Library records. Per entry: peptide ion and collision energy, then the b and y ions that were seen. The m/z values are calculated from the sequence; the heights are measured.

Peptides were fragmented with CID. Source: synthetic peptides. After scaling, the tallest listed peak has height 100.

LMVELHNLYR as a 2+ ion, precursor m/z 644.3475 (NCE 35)
245.132 [15] b2
338.182 [13] y2
344.200 [6] b3
351.688 [8] y5^2
408.230 [12] y6^2
451.266 [10] y3
473.243 [24] b4
522.285 [99] y8^2
565.309 [52] y4
586.327 [6] b5
587.805 [42] y9^2
702.368 [100] y5
723.386 [17] b6
815.452 [51] y6
837.429 [7] b7
944.495 [43] y7
950.513 [9] b8
1043.563 [34] y8
1113.576 [8] b9

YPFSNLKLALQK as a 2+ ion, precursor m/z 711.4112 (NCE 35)
261.123 [10] b2
275.171 [5] y2
350.739 [1] y6^2
388.255 [10] y3
407.281 [1] y7^2
408.192 [7] b3
459.293 [18] y4
464.303 [2] y8^2
495.224 [4] b4
507.819 [6] y9^2
517.787 [3] b9^2
572.377 [22] y5
574.329 [3] b10^2
581.353 [67] y10^2
609.267 [6] b5
629.880 [100] y11^2
638.358 [19] b11^2
700.472 [20] y6
722.351 [6] b6
813.556 [13] y7
850.446 [12] b7
927.599 [15] y8
963.530 [9] b8
1014.631 [37] y9
1034.567 [13] b9
1147.651 [25] b10
1161.699 [32] y10
1258.752 [5] y11
1275.710 [19] b11

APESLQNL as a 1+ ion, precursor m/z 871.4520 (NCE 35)
374.203 [27] y3
487.287 [36] y4
498.256 [27] b5
626.314 [91] b6
740.357 [100] b7